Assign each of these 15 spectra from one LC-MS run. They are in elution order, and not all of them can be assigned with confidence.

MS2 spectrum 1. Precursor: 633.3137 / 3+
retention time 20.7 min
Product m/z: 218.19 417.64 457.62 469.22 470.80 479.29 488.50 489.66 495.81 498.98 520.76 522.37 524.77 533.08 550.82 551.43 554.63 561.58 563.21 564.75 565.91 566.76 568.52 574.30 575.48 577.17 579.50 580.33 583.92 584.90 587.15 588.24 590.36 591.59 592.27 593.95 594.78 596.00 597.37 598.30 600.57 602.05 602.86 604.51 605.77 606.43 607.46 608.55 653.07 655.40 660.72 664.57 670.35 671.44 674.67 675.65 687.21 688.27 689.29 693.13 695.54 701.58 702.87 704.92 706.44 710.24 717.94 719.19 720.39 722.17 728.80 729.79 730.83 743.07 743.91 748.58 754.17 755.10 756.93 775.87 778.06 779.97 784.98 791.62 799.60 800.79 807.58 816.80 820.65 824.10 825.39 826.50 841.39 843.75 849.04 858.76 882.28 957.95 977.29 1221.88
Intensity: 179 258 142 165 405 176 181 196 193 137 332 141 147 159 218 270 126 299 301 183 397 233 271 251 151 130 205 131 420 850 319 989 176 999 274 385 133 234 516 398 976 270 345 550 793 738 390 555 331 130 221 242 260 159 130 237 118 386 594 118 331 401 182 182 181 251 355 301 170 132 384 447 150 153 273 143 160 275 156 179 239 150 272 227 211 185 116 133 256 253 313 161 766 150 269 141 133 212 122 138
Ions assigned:
218.19 → y2+ +AK
695.54 → y6+
605.77 → y11++
551.43 → b5+
688.27 → b6+ +H
479.29 → b9++ +PGD
841.39 → b15++
584.90 → b16+++ +A
670.35 → b6-H2O+
674.67 → y12++ or b12-H2O++
Proposed peptide: HGKLDHPGDM(+15.99)VYAKDAK (confidence 80%)

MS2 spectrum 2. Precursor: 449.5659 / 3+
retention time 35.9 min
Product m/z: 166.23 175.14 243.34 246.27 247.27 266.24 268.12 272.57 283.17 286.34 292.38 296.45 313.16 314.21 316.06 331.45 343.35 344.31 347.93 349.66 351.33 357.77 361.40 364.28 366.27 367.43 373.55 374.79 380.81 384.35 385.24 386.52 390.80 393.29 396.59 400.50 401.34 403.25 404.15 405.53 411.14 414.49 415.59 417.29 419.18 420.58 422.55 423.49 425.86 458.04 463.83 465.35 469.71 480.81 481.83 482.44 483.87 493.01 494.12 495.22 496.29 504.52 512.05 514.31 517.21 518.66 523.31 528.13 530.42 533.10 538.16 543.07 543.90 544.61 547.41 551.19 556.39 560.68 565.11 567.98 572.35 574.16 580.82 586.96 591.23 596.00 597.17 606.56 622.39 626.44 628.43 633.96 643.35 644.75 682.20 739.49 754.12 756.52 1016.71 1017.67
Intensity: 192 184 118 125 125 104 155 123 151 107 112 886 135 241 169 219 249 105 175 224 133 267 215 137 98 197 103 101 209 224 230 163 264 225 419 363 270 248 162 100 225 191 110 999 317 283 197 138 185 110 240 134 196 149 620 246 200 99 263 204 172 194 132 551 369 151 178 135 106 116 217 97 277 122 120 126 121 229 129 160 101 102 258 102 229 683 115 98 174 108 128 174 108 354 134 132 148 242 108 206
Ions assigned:
175.14 → y1+ +R
331.45 → y2+ +R
591.23 → y4+ +ME
296.45 → y4++
417.29 → y6++ +LE
481.83 → y7++ +E
596.00 → y9++ +LD
385.24 → b3+ +RLD
514.31 → b4+ +E
756.52 → b6+ +LE
314.21 → b5++ or y2-NH3+
586.96 → b9++ or y9-H2O++
Proposed peptide: RLDELEMERR (confidence 99%)
Matched intensity: 25% | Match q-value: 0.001 | Order not shown by the fragments: L2-D3, L5-E6, M7-E8

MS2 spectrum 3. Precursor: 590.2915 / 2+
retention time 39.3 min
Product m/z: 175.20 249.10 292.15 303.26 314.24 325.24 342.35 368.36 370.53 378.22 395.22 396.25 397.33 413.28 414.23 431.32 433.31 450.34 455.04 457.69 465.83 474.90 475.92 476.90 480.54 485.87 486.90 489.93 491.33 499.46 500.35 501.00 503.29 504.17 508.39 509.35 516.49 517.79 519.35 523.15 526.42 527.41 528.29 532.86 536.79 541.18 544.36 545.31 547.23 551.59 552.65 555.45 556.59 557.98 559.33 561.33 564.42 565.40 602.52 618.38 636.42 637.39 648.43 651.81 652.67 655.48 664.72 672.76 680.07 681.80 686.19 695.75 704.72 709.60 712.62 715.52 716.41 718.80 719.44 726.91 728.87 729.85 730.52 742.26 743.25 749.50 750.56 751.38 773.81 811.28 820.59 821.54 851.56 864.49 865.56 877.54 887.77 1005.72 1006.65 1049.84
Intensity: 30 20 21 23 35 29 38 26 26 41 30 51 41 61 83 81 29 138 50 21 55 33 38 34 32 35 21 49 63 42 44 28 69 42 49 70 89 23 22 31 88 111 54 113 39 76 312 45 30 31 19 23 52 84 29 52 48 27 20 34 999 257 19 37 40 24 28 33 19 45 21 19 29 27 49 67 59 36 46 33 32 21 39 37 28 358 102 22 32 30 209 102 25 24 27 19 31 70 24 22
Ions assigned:
303.26 → y2+ +QR
450.34 → y3+ +F
636.42 → y5+ +GE
749.50 → y6+ +I
820.59 → y7+ +A
431.32 → b5+
544.36 → b6+ +I
730.52 → b8+ +GE
877.54 → b9+ +F
433.31 → y3-NH3+
618.38 → y5-H2O+
413.28 → b5-H2O+
414.23 → b5-NH3+
526.42 → b6-H2O+
527.41 → b6-NH3+
545.31 → b6+ 13C
637.39 → y5+ 13C
750.56 → y6+ 13C
821.54 → y7+ 13C
Proposed peptide: SSGQAIGEFQR (confidence 99%)
Matched intensity: 50% | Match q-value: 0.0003 | Order not shown by the fragments: S1-Q4, G7-E8, Q10-R11

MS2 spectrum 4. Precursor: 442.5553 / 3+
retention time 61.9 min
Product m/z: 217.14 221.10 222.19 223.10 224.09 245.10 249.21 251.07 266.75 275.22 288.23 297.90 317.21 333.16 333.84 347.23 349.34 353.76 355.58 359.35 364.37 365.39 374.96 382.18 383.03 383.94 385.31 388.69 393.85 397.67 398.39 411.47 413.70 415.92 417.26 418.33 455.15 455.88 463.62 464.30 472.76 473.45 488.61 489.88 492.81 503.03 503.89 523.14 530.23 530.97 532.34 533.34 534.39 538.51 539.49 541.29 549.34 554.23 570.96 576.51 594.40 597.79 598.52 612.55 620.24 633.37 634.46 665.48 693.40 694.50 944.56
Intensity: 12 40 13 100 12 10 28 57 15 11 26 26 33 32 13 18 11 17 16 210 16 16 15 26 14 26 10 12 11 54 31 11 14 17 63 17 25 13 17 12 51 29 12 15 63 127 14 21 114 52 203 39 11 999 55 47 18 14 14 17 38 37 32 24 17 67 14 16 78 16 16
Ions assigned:
288.23 → y2+ +LR
417.26 → y3+ +E
532.34 → y4+ +D
633.37 → y5+ +T
317.21 → y5++
472.76 → y8++ +PDV
541.29 → y9++ +H
597.79 → y10++ +I
382.18 → b3+ +MIH
594.40 → b5+ +PD
297.90 → b5++
693.40 → b6+ +V
397.67 → b7++ +T
418.33 → y3+ 13C
533.34 → y4+ 13C
634.46 → y5+ 13C
694.50 → b6+ 13C
Proposed peptide: MIHPDVTDELR (confidence 99%)
Matched intensity: 25% | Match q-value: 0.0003 | Order not shown by the fragments: P4-D5, L10-R11

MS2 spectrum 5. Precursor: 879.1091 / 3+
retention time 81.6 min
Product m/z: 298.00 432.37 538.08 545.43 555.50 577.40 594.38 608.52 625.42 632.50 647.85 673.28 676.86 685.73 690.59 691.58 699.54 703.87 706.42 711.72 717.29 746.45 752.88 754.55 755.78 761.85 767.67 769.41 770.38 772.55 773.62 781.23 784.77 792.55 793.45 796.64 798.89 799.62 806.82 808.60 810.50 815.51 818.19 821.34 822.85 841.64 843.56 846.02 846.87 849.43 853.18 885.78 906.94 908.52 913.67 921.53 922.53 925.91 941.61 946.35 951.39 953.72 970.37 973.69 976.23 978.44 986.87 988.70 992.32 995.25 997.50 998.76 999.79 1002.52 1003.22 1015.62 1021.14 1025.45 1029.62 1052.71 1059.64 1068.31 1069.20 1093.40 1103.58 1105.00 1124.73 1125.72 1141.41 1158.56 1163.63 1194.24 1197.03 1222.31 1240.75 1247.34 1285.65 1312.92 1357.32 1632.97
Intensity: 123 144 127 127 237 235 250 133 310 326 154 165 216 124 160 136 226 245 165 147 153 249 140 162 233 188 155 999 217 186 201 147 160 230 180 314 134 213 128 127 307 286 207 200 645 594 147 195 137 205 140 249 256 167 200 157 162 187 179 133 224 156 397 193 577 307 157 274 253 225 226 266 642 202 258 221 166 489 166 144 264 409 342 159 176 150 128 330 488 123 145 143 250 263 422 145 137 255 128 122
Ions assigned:
432.37 → y4+
632.50 → y6+ +AE
769.41 → y7+ +H
997.50 → y9+ +EV
1125.72 → y10+ +Q
1240.75 → y11+ +D
841.64 → y15++
941.61 → y17++ +IS
1141.41 → y20++ +FHD
822.85 → y22+++ +AL
754.55 → b7+
770.38 → y7+ 13C
Proposed peptide: VAALFHDISKLEADQEVHAEEGAR (confidence 90%)
Matched intensity: 20% | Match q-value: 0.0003 | Order not shown by the fragments: V1-A2, A3-L4, F5-D7, I8-S9, K10-A13, E16-V17, A19-E20, E21-R24

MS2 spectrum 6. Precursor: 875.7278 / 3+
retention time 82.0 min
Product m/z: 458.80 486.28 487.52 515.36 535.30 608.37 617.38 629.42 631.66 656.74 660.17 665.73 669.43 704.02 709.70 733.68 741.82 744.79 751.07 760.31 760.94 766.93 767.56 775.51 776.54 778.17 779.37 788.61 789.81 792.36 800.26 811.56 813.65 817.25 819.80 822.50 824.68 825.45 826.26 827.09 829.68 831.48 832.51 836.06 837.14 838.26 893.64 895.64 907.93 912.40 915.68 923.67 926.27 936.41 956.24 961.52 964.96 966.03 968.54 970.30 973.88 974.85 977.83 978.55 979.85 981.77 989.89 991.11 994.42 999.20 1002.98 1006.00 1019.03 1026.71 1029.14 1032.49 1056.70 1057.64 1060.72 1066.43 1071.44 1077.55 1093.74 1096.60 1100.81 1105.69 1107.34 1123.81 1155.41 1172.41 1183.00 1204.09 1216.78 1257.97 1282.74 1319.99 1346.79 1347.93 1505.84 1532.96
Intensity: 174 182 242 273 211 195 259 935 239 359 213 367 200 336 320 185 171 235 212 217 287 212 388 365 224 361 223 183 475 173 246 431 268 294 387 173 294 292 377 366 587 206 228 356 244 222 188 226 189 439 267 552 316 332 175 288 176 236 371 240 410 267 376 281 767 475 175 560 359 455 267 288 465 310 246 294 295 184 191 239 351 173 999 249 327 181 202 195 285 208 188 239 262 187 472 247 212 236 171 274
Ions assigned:
515.36 → y4+
629.42 → y5+ +N
978.55 → y8+ +TTM(+15.99)
760.94 → y12++
923.67 → y15++ +NPD
1105.69 → b10+
617.38 → b11++ +Q
1346.79 → b12+ +L
766.93 → b13++ +W
824.68 → b14++ +D
999.20 → b17++ +TTM(+15.99)
486.28 → b5-NH3+
Proposed peptide: FKGLGEM(+15.99)NPDQLWDTTM(+15.99)NPENR (confidence 90%)
Matched intensity: 14% | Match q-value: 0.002 | Order not shown by the fragments: F1-M7, N8-D10, T15-M17, P19-R22

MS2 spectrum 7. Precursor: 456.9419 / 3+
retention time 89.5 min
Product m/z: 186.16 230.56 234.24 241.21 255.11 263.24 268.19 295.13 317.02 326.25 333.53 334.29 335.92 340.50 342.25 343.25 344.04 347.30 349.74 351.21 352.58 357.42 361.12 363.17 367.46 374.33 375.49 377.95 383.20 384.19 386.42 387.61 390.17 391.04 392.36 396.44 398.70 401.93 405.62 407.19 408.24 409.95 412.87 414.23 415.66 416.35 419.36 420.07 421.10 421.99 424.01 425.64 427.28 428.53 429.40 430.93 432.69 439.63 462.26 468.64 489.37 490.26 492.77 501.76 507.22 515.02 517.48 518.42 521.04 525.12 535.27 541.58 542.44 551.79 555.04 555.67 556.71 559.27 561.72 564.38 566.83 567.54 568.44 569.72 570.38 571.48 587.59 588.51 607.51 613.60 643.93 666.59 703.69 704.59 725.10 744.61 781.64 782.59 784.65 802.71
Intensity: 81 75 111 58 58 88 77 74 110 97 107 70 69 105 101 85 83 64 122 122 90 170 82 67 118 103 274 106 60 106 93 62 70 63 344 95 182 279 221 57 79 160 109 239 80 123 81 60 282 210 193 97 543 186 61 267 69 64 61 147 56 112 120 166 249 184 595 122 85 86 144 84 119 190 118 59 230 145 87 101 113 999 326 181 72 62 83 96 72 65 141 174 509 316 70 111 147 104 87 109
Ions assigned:
234.24 → y2+ +SK
347.30 → y3+ +L
517.48 → y5+ +GL
588.51 → y6+ +A
703.69 → y7+ +D
352.58 → y7++
802.71 → y8+ +V
401.93 → y8++
507.22 → y10++ +PL
357.42 → b3+ +KLD
567.54 → b5+ +PL
666.59 → b6+ +V
781.64 → b7+ +D
518.42 → y5+ 13C
568.44 → b5+ 13C
Proposed peptide: KLDPLVDAGLLSK (confidence 99%)
Matched intensity: 28% | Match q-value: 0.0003 | Order not shown by the fragments: K1-D3, P4-L5, G9-L10, S12-K13

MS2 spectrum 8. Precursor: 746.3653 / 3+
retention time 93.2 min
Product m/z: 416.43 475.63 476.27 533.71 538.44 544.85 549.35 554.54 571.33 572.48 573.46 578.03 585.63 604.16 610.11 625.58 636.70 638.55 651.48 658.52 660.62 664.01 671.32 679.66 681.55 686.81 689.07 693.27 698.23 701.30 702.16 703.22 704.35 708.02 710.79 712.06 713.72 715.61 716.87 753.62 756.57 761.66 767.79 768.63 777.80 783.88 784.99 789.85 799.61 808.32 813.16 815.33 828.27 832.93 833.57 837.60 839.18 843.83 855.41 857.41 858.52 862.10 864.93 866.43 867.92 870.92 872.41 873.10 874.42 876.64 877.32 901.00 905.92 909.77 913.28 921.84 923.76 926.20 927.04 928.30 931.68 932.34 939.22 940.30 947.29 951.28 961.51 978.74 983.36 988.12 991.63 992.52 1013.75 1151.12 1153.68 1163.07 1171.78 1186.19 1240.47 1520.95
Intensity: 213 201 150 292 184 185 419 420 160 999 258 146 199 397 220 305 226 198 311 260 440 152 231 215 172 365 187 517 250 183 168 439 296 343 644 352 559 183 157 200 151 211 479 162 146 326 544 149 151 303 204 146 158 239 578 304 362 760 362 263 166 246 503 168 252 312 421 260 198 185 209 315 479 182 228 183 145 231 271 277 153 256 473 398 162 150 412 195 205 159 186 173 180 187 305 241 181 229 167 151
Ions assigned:
416.43 → y3+ +IQR
572.48 → y5+ +GV
671.32 → y6+ +V
686.81 → y13++
864.93 → y17++
866.43 → b8+
1153.68 → b11+ +DGD
698.23 → b13++ +EL
783.88 → b15++ +NG
833.57 → b16++ +V
862.10 → b17++ +G
573.46 → y5+ 13C
Proposed peptide: TLYMQAASDGDELNGVGVIQR (confidence 90%)
Matched intensity: 16% | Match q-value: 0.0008 | Order not shown by the fragments: T1-M4, Q5-S8, D9-D11, E12-L13, N14-G15, I19-R21

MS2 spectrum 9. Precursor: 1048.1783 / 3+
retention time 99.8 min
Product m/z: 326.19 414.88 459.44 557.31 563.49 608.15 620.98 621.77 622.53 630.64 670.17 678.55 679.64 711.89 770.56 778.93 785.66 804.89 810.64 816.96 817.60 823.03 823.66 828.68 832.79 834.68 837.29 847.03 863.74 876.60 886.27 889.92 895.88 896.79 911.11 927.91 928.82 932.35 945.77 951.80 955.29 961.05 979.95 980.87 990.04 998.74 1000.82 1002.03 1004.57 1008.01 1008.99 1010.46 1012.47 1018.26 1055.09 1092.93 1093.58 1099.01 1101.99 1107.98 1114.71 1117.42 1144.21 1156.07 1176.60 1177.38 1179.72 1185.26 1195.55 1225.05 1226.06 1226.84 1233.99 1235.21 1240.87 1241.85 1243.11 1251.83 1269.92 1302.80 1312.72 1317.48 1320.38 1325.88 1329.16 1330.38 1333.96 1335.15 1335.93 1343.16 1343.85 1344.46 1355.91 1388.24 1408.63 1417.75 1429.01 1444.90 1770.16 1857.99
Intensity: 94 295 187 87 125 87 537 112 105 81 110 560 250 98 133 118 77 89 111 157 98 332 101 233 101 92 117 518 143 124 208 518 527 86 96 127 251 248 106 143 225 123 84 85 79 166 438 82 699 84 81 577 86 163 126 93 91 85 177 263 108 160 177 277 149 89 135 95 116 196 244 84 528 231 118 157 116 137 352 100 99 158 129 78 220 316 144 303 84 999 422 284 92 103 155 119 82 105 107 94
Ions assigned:
1417.75 → y12+
951.80 → y17++
414.88 → b7++
1012.47 → b9+ +AL
563.49 → b10++ +L
620.98 → b11++ +D
678.55 → b12++ +D
932.35 → b17++
1000.82 → b18++ +H
1233.99 → b22++
823.03 → b22+++
1343.16 → b24++ +AF
895.88 → b24+++
961.05 → b26+++ +PV
863.74 → b16++ or y24+++
Proposed peptide: RLREGTDALLDDLGEAHHTLHDAFPVED (confidence 90%)
Matched intensity: 27% | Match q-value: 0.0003 | Order not shown by the fragments: R1-D7, A8-L9, L13-A16, T19-D22, A23-F24, P25-V26, E27-D28

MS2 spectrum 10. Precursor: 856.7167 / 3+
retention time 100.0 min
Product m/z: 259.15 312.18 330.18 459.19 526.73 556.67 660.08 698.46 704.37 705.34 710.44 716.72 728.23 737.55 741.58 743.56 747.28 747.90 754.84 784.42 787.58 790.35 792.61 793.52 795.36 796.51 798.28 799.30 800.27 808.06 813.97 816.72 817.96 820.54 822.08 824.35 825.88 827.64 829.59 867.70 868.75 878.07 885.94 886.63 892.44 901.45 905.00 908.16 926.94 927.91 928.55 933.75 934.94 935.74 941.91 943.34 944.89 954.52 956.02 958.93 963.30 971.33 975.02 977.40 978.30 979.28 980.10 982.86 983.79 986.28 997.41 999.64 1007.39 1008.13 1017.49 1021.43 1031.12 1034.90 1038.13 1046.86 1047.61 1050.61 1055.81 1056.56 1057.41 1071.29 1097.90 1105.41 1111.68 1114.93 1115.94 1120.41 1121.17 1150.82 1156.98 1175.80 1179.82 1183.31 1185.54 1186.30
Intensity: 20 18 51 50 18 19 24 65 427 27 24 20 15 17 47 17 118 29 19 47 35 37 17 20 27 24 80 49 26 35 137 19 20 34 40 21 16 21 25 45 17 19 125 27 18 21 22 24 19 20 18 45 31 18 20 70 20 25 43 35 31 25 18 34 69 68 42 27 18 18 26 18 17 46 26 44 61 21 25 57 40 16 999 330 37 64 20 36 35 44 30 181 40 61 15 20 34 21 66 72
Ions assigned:
798.28 → y12++
1055.81 → y17++
704.37 → y17+++
1120.41 → y18++ +E
747.28 → y18+++
813.97 → y20+++ +AE
330.18 → b3+ +(+42.01)-SAE
459.19 → b4+ +E
Proposed peptide: (+42.01)-SAEEPQDSSPEEEEDLRYFIR (confidence 99%)
Matched intensity: 39% | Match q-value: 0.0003 | Order not shown by the fragments: A2-E3, P5-S9, P10-R21

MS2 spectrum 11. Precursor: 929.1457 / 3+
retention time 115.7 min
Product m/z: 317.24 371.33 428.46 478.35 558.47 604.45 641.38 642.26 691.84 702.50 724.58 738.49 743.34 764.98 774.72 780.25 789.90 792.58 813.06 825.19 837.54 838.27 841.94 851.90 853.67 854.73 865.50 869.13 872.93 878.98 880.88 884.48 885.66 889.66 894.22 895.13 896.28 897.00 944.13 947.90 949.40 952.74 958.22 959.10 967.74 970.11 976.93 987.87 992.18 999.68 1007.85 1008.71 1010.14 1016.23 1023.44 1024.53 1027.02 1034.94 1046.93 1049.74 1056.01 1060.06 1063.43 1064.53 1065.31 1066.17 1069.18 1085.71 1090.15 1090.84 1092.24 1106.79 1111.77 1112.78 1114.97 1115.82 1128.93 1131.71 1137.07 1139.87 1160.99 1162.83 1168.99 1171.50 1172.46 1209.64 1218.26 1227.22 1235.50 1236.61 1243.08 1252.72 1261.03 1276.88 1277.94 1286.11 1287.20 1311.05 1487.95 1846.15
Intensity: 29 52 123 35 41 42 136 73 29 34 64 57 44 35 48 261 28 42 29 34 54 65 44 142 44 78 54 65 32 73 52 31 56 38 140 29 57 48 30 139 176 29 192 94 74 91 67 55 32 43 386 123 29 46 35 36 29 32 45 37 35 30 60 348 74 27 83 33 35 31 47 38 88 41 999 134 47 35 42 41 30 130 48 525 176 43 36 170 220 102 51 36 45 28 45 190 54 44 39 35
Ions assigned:
428.46 → y3+ +PRR
780.25 → y13++
837.54 → y14++ +D
894.22 → y15++ +I
958.22 → y16++ +Q
1007.85 → y17++ +V
1114.97 → y19++ +TL
1171.50 → y20++ +L
1235.50 → y21++ +Q
1286.11 → y22++ +T
317.24 → b3+ +TNT
999.68 → b9+
1209.64 → b11-H2O+
641.38 → b6-H2O+ or y11++
949.40 → y16-H2O++ or y16-NH3++
1064.53 → y18++ or b19-H2O++
Proposed peptide: TNTQLTLVQIDNYGPWTVTPDPRR (confidence 99%)
Matched intensity: 46% | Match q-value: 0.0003 | Order not shown by the fragments: T1-N2, T6-L7, N12-D21, P22-R24

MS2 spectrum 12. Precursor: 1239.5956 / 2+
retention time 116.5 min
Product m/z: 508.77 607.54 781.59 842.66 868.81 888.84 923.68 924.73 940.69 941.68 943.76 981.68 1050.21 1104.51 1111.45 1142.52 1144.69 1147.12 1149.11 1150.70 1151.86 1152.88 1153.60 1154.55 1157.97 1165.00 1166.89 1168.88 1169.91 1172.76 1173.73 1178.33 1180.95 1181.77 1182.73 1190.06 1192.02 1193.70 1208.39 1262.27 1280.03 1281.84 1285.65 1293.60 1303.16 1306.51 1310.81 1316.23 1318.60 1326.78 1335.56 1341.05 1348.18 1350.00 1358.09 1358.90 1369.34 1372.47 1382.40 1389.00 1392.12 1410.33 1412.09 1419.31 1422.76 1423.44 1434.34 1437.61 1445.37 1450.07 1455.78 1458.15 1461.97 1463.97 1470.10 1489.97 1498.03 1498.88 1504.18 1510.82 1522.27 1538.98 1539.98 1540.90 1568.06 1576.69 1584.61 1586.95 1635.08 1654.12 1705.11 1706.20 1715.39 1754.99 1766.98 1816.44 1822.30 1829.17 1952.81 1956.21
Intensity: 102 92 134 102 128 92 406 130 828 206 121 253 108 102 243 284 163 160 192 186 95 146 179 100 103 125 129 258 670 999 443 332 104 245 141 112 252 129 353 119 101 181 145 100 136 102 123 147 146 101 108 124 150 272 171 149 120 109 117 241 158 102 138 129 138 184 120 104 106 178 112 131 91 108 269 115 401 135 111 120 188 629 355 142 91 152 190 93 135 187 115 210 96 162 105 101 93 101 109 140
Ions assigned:
781.59 → y7+
981.68 → y9+ +SL
1181.77 → y11+ +AE
1310.81 → y12+ +E
1538.98 → y14+ +VE
1654.12 → y15+ +D
940.69 → b9+
1168.88 → b11+ +VE
1498.03 → b14+ +EAE
1754.99 → b17+ +SLG
923.68 → b9-NH3+
1150.70 → b11-H2O+
924.73 → b9-NH3+ 13C
941.68 → b9+ 13C
1151.86 → b11-H2O+ 13C
1182.73 → y11+ 13C
1498.88 → b14+ 13C
1539.98 → y14+ 13C
Proposed peptide: RLLGEAQGDVEEAESLGAEFMAR (confidence 90%)
Matched intensity: 27% | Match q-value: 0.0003 | Order not shown by the fragments: R1-G8, V10-E11, A13-E14, S15-L16, A18-R23

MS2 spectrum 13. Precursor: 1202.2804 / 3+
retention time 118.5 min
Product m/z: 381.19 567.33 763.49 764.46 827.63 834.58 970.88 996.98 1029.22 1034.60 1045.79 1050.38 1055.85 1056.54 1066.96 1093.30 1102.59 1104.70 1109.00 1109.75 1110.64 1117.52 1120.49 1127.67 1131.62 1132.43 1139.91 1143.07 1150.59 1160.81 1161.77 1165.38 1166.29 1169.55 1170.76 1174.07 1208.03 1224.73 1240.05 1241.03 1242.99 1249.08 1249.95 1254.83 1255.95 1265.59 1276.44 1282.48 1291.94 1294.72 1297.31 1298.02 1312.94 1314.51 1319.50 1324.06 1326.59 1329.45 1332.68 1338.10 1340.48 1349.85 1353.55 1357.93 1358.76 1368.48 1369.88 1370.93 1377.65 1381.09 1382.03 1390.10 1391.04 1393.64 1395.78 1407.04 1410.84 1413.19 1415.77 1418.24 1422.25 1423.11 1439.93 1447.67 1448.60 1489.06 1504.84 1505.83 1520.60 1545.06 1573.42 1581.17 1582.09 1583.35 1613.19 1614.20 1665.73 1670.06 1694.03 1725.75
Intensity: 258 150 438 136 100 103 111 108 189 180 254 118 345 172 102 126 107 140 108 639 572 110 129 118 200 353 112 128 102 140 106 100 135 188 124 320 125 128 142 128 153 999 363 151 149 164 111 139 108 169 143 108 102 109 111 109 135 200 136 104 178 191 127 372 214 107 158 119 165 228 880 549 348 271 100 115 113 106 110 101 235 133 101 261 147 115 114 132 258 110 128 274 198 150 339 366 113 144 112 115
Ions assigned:
381.19 → y3+ +PQH
567.33 → y5+ +GE
763.49 → y7+ +PV
834.58 → y8+ +A
1109.75 → y10+ +M(+15.99)Q
1297.31 → y23++
1390.10 → y25++ +GK
1447.67 → y26++ +D
1055.85 → y29+++ +GTL
827.63 → b8+
1127.67 → b11+ +GKD
1249.08 → b23++
1613.19 → b30++
1725.75 → b32++ +PQ
1224.73 → y11+ or b12-H2O+
1240.05 → y22++ or b23-H2O++
764.46 → y7+ 13C
Proposed peptide: LVIDGTLDGKDDTSNILILRIDDM(+15.99)QAPVGEPQH (confidence 90%)
Matched intensity: 26% | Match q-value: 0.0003 | Order not shown by the fragments: L1-D4, G5-L7, G9-K10, D12-D23, M24-Q25, P27-V28, G29-E30, P31-Q32

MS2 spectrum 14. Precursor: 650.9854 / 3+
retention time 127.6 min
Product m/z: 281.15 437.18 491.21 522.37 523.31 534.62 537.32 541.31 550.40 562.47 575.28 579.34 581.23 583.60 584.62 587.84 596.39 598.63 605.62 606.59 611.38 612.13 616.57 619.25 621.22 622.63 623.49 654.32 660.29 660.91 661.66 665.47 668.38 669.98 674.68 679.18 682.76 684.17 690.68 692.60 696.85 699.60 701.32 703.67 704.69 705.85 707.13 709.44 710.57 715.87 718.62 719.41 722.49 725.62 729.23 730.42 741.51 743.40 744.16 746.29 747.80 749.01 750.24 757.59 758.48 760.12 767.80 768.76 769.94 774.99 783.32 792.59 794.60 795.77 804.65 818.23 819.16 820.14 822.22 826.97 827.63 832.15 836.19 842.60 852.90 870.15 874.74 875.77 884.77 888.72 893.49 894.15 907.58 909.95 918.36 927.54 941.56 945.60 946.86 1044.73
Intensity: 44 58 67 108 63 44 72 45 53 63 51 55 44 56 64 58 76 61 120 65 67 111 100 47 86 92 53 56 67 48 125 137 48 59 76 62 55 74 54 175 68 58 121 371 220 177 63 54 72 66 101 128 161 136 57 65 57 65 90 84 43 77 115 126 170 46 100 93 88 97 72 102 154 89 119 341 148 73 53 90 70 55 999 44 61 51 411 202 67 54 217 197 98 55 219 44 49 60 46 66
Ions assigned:
550.40 → y4+
665.47 → y5+ +D
794.60 → y6+ +E
907.58 → y7+ +L
725.62 → y13++
804.65 → y15++ +AS
874.74 → b9+
945.60 → b10+ +A
1044.73 → b11+ +V
836.19 → b16++
893.49 → b17++ +D
692.60 → b14-H2O++
795.77 → y6+ 13C
875.77 → b9+ 13C
Proposed peptide: ETIASGDAEAVLEDLRDF (confidence 90%)
Matched intensity: 28% | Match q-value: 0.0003 | Order not shown by the fragments: E1-I3, A4-S5, G6-E9, L15-R16

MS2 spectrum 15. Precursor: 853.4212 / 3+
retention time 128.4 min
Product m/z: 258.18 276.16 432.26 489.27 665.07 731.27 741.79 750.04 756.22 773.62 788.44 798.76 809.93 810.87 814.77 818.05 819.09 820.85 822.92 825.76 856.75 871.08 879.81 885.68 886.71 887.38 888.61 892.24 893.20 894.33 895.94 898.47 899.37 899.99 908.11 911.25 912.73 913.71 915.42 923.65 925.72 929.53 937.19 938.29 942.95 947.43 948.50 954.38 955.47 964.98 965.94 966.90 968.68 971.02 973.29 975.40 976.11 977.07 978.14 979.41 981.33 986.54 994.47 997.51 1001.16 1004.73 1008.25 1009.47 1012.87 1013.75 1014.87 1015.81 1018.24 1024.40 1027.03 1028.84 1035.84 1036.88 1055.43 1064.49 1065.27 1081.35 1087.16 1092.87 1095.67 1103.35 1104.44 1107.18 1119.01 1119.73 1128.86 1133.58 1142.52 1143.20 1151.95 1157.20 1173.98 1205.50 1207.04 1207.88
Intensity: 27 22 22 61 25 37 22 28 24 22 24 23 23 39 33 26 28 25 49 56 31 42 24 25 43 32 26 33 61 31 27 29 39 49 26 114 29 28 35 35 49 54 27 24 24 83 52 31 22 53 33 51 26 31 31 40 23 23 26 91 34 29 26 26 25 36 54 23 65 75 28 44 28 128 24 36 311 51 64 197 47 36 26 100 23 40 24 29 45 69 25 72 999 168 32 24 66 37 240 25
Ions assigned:
276.16 → y2+ +EQ
432.26 → y4+ +GV
489.27 → y5+ +G
731.27 → y7+ +EL
887.38 → y8+ +R
1024.40 → y19++
979.41 → b18++
1035.84 → b19++ +L
1064.49 → b20++ +G
1092.87 → b21++ +G
1142.52 → b22++ +V
1207.04 → b23++ +E
Proposed peptide: VLDALPDEALADYLDGRELGGVEQ (confidence 90%)
Matched intensity: 40% | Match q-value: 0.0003 | Order not shown by the fragments: V1-L5, P6-G16

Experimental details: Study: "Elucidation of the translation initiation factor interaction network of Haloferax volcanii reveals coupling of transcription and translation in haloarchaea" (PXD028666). The material is from Haloferax volcanii. Recorded for this sample: material: cytoplasmic extract, nickel affinity eluate; extract: His6-tag co-affinity isolation, tryptic digest. Digestion was done with trypsin. How were the spectra acquired? On LTQ Orbitrap Velos, using CID. MS2 resolution: low (0.5 m/z tolerance).